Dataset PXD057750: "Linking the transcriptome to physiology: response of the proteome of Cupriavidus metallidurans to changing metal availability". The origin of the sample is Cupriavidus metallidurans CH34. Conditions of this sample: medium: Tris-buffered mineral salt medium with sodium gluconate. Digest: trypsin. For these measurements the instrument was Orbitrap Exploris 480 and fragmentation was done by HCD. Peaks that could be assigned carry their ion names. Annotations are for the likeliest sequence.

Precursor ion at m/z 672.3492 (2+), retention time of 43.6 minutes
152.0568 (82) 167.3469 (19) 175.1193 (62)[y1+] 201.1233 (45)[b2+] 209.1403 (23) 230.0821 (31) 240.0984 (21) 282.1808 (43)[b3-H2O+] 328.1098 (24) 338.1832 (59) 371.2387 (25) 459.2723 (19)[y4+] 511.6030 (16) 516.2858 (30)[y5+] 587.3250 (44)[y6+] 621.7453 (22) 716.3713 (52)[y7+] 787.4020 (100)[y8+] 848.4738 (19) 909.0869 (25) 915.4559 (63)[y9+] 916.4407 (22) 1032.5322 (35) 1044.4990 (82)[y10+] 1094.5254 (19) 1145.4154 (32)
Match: LSVEQAQ[Deamidated]AGNVAR
Certainty: 0.99
Modified residues: deamidation on Q7
Calculated monoisotopic mass: 1342.6841 Da
Error: -0.2 ppm
Matched intensity: 53%
Backbone bonds with an ion: 9 of 12
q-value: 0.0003
Protein match: Transaldolase (tal, Q1LLK8)
Residues: 261-273
Protein's organism: Cupriavidus metallidurans
Order taken from the database: L1-S2, N10-A12